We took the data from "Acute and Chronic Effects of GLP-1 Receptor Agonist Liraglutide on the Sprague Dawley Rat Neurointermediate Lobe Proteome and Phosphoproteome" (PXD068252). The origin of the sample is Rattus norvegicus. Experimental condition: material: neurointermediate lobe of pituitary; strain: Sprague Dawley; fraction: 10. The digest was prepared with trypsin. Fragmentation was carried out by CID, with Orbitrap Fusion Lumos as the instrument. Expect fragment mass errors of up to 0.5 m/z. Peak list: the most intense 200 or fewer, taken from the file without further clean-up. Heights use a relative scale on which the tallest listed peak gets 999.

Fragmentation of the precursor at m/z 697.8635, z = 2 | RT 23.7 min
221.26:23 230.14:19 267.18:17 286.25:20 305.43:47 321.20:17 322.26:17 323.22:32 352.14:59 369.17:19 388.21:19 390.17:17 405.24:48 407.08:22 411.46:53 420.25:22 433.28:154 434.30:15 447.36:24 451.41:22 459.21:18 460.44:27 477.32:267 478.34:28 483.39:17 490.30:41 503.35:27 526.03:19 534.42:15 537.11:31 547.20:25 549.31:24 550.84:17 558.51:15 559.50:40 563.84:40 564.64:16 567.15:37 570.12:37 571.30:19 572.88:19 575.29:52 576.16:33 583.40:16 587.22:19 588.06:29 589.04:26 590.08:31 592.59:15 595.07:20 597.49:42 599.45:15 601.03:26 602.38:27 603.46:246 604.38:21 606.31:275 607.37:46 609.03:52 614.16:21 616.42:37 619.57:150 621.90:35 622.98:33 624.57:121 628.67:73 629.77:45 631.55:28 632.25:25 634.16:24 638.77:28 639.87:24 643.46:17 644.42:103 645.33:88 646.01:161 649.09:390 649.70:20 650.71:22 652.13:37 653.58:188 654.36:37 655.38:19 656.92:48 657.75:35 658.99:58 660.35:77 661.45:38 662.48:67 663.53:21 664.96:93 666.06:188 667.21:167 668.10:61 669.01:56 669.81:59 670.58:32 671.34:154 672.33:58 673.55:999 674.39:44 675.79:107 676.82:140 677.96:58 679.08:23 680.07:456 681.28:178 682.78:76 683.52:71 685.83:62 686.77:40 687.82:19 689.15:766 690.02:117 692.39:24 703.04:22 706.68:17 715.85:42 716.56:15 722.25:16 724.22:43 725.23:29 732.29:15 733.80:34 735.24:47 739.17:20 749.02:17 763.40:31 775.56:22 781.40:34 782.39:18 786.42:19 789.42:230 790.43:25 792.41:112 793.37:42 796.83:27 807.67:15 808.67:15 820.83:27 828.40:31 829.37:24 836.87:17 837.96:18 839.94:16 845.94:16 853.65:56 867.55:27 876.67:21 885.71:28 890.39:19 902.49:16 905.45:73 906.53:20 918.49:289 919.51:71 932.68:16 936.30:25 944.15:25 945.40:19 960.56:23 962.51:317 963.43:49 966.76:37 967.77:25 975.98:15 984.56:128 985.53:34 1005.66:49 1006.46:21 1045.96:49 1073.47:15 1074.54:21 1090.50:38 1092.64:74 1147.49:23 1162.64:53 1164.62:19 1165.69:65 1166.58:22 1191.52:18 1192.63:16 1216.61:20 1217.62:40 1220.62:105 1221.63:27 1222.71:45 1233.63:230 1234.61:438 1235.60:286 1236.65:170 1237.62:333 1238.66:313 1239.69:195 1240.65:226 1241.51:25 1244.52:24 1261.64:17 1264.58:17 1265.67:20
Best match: [TMTpro]-QGLGEESSQR
ID confidence: 0.99
Lower-ranked matches: none found
Modified residues: a TMTpro tag on the N-terminus
Formula: C50[13C]7H96N16[15N]2O22
Precursor error: +0.2 ppm
Explained intensity: 25%
Backbone bonds with an ion: 8 of 9
Observed mass: 1393.712 Da
Residues whose order the peaks leave open: none
Peaks accounted for:
b1 433.28
b1 iso1 434.30
y4 477.32
y4 iso1 478.34
b2 490.30
b3 603.46
b3 iso1 604.38
y5 606.31
y5 iso1 607.37
b4 660.35
b4 iso1 661.45
precursor-H2O++ 689.15
b5 789.42
b5 iso1 790.43
y7 792.41
y7 iso1 793.37
y8 905.45
y8 iso1 906.53
b6 918.49
b6 iso1 919.51
y9 962.51
y9 iso1 963.43
b8-H2O 1074.54
b8 1092.64
b9 1220.62
b9 iso1 1221.63